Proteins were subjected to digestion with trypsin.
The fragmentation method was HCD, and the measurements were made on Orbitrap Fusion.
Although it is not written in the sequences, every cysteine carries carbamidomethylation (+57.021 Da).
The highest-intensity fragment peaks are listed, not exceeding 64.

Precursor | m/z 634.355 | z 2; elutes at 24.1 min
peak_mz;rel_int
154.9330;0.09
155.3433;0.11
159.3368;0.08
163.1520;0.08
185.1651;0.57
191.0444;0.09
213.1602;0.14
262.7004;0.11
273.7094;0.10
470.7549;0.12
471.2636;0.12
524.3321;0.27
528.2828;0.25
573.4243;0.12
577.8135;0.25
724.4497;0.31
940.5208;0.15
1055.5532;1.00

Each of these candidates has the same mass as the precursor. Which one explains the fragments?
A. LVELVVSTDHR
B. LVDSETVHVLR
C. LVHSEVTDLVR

B, i.e. LVDSETVHVLR. b and y ions matched to peaks: 4 for A, 7 for B and 4 for C.

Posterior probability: 0.99
Fragment annotation: 185.1651 (a(2)+), 213.1602 (b(2)+), 524.3321 (y(4)+), 528.2828 (y(9)++), 577.8135 (y(10)++), 724.4497 (y(6)+), 940.5208 (y(8)+), 1055.5532 (y(9)+)